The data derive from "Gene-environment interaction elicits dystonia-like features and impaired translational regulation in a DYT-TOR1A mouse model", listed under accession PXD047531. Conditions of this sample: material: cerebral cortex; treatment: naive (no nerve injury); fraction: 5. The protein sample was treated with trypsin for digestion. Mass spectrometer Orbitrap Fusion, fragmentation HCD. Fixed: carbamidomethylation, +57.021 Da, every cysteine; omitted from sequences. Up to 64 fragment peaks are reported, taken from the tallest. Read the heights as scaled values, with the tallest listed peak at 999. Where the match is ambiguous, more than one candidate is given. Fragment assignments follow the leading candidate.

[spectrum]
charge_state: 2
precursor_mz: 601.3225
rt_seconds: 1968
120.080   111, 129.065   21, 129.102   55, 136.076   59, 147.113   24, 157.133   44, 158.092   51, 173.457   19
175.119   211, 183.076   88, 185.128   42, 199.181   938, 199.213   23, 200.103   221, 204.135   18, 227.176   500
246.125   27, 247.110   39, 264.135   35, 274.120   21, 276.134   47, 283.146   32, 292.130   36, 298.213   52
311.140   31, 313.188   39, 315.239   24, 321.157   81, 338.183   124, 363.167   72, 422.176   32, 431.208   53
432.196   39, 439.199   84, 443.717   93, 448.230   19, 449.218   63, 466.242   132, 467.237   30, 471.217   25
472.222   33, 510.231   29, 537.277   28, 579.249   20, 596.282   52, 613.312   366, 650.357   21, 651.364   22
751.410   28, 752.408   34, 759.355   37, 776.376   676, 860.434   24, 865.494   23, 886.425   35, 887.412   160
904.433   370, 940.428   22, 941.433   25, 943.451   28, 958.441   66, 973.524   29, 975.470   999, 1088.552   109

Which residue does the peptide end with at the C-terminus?
R (arginine).

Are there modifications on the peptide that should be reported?
No, none to report.

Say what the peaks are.
| m/z | ion |
|---|---|
| 175.12 | y1 +R |
| 338.18 | y2 +Y |
| 466.24 | y3 +Q |
| 613.31 | y4 +F |
| 776.38 | y5 +Y |
| 904.43 | y6 +Q |
| 975.47 | y7 +A |
| 1088.55 | y8 +L |
| 227.18 | b2 +LL |
| 298.21 | b3 +A |
| 158.09 | y1-NH3 |
| 321.16 | y2-NH3 |
| 448.23 | y3-H2O |
| 449.22 | y3-NH3 |
| 596.28 | y4-NH3 |
| 887.41 | y6-NH3 |
| 958.44 | y7-NH3 |
| 199.18 | a2 |
| 157.13 | LA-CO internal |
| 185.13 | LA internal |
| 200.10 | AQ internal |
| 264.14 | QY-CO internal |
| 276.13 | FQ internal |
| 283.15 | YF-CO internal |
| 292.13 | QY internal |
| 311.14 | YF internal |
| 313.19 | LAQ internal |
| 363.17 | AQY internal |
| 439.20 | QYF internal |
| 120.08 | imm F |
| 136.08 | imm Y |

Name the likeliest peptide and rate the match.
LLAQYFQYR (99%)

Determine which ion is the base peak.
At m/z 975.470: y7, corresponding to the last 7 residues (AQYFQYR), charge 1+.

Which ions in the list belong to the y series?
y1, y2, y3, y4, y5, y6, y7 and y8.

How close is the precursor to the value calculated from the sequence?
From the calculated m/z, 601.3218, an error of +1.1 ppm follows.